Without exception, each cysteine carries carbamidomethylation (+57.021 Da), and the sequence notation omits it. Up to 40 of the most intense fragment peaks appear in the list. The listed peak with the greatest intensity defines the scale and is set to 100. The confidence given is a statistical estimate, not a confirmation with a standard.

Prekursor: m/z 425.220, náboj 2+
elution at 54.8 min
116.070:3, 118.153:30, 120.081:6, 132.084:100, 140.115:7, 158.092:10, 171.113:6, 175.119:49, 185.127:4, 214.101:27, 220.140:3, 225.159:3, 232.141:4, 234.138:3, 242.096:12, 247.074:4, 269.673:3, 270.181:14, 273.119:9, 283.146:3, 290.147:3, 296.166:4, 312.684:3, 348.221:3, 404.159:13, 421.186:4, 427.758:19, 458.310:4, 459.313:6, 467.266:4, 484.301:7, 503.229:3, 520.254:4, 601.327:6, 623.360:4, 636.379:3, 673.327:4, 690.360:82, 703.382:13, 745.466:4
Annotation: a1 (132.08) | y1-NH3 (158.09) | int GL (171.11) | y1 (175.12) | int MD (247.07) | int GLV (270.18) | y2-NH3 (273.12) | y2 (290.15) | y3-NH3 (404.16) | y3 (421.19) | y4-NH3 (503.23) | y4 (520.25) | y6 (690.36)
Possible peptides:
- (+28.03)-MGLVMDR	90%
Calculated monoisotopic mass: 848.4248 Da
Intensity explained: 61%
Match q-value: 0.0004
From protein: Heterogeneous nuclear ribonucleoprotein M (Hnrnpm, Q9D0E1)
Residues: 436-442
Taxon: Mus musculus

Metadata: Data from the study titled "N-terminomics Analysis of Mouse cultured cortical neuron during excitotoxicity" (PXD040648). Species of origin: Mus musculus. The study asks which neuronal proteins are proteolytically processed during glutamate-induced excitotoxicity, using N-terminomics (TAILS) on cultured mouse cortical neurons. Untreated neurons and neurons treated with 100 µM glutamate, with or without 20 µM calpeptin, for 30 or 240 min were differentially dimethyl-labelled and combined 1:1, in three biological replicates. These runs appear to be fractions of a calpeptin plus glutamate, 240 min, replicate 3 mix. Recorded for this sample: strain: C57BL/6; material: primary cortical neurons (embryonic, 7 days in vitro); medium: neurobasal medium with B27; extract: N-terminal peptide enrichment (TAILS); fraction: fraction 2. The proteins underwent trypsin digestion. Acquisition details: instrument LTQ Orbitrap, fragmentation HCD.